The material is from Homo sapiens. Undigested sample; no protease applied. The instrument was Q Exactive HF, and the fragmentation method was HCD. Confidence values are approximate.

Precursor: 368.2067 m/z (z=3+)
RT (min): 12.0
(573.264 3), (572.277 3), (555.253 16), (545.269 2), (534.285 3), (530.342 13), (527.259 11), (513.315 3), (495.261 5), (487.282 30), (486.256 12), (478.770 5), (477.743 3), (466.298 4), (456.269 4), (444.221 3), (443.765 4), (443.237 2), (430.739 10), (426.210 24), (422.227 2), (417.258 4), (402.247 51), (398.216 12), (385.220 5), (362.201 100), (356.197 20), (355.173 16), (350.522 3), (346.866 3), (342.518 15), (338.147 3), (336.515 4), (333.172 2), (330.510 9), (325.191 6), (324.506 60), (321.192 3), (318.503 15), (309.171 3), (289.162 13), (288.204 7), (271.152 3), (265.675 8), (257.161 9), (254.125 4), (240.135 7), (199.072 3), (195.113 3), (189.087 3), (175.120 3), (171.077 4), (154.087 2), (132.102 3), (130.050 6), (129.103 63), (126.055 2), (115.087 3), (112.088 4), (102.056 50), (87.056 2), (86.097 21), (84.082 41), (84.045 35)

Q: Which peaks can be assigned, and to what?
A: {"y1 +L": 132.102, "y2 +R": 288.204, "y3 +N": 402.247, "y4 +K": 530.342, "y4 2+": 265.675, "y7 2+ +RAE": 443.765, "y8 2+ +S": 487.282, "y8 3+": 325.191, "b4": 444.221, "b5 +E": 573.264, "b8 2+ +KNR": 486.256, "y3-NH3": 385.220, "y4-NH3": 513.315, "y4-NH3 2+": 257.161, "y5-H2O 2+": 321.192, "y8-NH3 2+": 478.770, "b2-H2O": 199.072, "b3-H2O": 355.173, "b4-H2O": 426.210, "b5-H2O": 555.253, "b8-NH3 2+": 477.743, "a1": 102.056, "a2": 189.087, "a5": 545.269, "parent-H2O 3+": 362.201, "int. NR": 271.152, "Imm-E-H2O": 84.045, "Imm-K-NH3": 84.082, "Imm-L/I": 86.097, "Imm-N": 87.056, "Imm-R-NH3": 112.088}

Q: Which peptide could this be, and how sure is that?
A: {"ESRAEKNRL": "secure"}